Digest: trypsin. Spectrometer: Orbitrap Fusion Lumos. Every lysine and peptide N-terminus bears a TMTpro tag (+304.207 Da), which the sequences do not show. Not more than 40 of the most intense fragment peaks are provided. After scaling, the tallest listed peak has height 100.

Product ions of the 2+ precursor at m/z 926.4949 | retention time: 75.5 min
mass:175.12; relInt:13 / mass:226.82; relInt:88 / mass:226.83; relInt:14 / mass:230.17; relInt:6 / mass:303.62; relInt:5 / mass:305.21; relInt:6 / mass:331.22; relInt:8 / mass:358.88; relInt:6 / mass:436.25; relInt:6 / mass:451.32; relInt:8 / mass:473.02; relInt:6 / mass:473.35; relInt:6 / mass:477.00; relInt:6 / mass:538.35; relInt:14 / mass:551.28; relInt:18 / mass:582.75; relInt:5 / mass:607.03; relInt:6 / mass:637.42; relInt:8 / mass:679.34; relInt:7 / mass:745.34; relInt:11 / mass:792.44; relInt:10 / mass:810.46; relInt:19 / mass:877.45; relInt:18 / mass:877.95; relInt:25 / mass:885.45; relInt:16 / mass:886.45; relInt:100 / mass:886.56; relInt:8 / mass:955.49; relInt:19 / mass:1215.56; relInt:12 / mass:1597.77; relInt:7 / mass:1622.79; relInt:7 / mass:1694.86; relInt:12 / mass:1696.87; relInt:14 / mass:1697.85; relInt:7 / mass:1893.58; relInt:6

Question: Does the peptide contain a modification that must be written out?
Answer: No.

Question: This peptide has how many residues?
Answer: It contains 10 residues.

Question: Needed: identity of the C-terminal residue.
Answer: That is lysine (K).

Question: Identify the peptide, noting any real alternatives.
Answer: MDQLYMEVSK (99%)

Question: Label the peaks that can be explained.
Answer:
m/z 955.49: b5
m/z 551.28: b2
m/z 538.35: y2
m/z 1215.56: b7
m/z 792.44: b4
m/z 637.42: y3
m/z 451.32: y1
m/z 679.34: b3
m/z 305.21: cleaved tag
m/z 436.25: b1

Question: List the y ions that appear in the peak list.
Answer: y1, y2 and y3.

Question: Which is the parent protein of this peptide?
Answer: Uncharacterized protein (Bd3748, Q6MH17), residues 163 to 172.